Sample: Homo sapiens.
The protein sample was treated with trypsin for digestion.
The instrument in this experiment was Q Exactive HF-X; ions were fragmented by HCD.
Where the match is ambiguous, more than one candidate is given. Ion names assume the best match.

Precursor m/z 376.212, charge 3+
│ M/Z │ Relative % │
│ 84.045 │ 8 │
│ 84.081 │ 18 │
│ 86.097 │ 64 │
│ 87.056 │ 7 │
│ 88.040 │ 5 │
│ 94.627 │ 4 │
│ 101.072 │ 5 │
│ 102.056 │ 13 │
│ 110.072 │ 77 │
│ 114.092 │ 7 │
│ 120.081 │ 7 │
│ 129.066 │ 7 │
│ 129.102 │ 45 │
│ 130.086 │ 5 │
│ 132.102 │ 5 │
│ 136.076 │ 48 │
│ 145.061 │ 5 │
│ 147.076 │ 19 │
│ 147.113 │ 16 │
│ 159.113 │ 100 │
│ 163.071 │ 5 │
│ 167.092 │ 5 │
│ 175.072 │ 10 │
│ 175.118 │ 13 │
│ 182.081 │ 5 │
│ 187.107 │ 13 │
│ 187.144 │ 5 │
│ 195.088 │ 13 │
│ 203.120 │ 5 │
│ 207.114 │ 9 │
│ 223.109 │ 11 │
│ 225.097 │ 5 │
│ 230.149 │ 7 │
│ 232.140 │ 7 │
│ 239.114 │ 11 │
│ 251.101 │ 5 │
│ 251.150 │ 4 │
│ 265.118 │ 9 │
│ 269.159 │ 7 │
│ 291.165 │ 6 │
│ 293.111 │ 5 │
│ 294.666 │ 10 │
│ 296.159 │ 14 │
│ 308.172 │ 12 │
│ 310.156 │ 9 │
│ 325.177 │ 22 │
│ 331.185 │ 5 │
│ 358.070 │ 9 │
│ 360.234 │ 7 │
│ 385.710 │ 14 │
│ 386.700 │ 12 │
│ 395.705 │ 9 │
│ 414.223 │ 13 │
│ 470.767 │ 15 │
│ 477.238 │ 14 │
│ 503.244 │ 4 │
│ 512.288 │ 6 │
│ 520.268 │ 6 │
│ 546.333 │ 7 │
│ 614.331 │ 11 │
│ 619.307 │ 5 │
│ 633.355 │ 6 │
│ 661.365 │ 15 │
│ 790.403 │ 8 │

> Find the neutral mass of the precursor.
Result 1125.614 Da; calc: (m/z − 1.00728) × 3.

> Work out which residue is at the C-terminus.
S, that is, serine.

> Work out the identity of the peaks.
84.05 imm(Q-NH3); 84.08 imm(K-NH3); 86.10 imm(L/I); 88.04 y1-H2O; 101.07 imm(Q); 110.07 imm(H); 145.06 y2-H2O; 159.11 a2; 163.07 y2; 167.09 internal-GH-CO; 187.11 b2; 195.09 internal-GH; 230.15 internal-TK; 251.15 internal-HL; 291.17 y3; 308.17 y6-H2O^2; 385.71 y7^2; 414.22 y8^2; 470.77 y9^2; 503.24 y5-NH3; 520.27 y5; 633.36 y6

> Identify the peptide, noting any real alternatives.
SVIGHLQTKGS (prob. 99%)

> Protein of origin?
Isocitrate dehydrogenase [NAD] subunit beta, mitochondrial (IDH3B, O43837), residues 375 to 385.

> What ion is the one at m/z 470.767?
m/z: 470.767 | Ion: y9^2 | Description: the last 9 residues (IGHLQTKGS), charge 2+